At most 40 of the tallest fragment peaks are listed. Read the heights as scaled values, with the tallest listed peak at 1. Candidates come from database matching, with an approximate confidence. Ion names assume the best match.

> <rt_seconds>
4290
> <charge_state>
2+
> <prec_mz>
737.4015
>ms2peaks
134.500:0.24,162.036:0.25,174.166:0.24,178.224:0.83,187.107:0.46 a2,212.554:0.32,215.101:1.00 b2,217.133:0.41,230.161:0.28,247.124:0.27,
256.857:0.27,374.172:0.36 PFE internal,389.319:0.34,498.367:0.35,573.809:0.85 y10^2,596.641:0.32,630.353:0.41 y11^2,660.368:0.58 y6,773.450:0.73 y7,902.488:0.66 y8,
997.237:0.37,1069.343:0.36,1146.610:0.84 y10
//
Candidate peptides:
* DVLPFELAAETLR (high)
Modifications: none | Molecular formula: C67H108N16O21 | Monoisotopic mass: 1472.7875 Da | Mass error: +0.6 ppm | Cleavages seen: 5 of 12 | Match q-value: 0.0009 | Protein match: Selenide, water dikinase (selD, I7G6L5) | Protein positions: 114-126 | Species: Mycolicibacterium smegmatis | Neutral mass: 1472.788 Da

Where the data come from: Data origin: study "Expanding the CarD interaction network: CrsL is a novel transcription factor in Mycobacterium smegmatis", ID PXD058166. The biological material was derived from Mycolicibacterium smegmatis. Experimental condition: material: cells; genotype: CarD-FLAG; treatment: anhydrotetracycline induction; dose: 1 ng/mL anhydrotetracycline; time: stationary phase (24 h); medium: Middlebrook 7H9 with 0.2% glycerol and 0.05% Tween 80; extract: anti-FLAG immunoprecipitation eluate. Digestion was done with trypsin. Acquisition: HCD on Orbitrap Fusion Lumos.